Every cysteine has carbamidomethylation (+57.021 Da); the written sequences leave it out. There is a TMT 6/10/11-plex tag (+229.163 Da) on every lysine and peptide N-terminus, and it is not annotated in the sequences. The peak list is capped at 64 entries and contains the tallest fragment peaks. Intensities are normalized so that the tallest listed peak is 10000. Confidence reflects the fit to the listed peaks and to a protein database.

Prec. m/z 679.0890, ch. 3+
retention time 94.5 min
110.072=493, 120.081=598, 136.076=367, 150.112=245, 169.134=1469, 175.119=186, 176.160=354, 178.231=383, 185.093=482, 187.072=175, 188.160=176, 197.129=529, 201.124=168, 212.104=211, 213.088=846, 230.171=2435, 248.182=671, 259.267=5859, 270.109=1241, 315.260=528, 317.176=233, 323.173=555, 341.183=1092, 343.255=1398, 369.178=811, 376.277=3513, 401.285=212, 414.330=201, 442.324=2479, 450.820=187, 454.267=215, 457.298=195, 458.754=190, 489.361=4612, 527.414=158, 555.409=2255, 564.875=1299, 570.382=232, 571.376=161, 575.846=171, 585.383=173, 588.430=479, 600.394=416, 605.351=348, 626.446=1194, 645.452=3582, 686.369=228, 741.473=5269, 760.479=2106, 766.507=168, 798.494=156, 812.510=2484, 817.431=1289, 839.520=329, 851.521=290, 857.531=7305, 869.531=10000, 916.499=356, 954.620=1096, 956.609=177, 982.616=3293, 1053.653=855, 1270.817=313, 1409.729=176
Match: IVIADAGLPVPDGVLK (very strong)
Mods: only the fixed ones
Formula: C89[13C]8H165N19[15N]2O25
Calculated monoisotopic mass: 2034.2495 Da
Error: -2.1 ppm
Bond coverage: 15 of 15
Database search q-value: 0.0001
Fragment matches:
* 169.134 = PV-CO internal
* 185.093 = PD-CO internal
* 187.072 = AD internal
* 197.129 = PV internal
* 213.088 = PD internal
* 230.171 = cleaved tag
* 270.109 = PDG internal
* 315.260 = a1
* 343.255 = b1
* 369.178 = VPDG internal
* 376.277 = y1
* 414.330 = a2
* 442.324 = b2
* 489.361 = y2
* 527.414 = a3
* 555.409 = b3
* 588.430 = y3
* 626.446 = b4
* 645.452 = y4
* 741.473 = b5
* 760.479 = y5
* 812.510 = b6
* 839.520 = y6-H2O
* 851.521 = b7-H2O
* 857.531 = y6
* 869.531 = b7
* 954.620 = a8
* 956.609 = y7
* 982.616 = b8
* 1053.653 = y8

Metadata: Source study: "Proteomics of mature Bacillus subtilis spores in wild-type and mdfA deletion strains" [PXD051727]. The biological material was derived from Bacillus subtilis PY79. Recorded for this sample: strain: PY79; material: mature spores; extract: high pH reversed-phase peptide fraction; fraction: 5. Digestion was done with trypsin. Instrument | Orbitrap Fusion.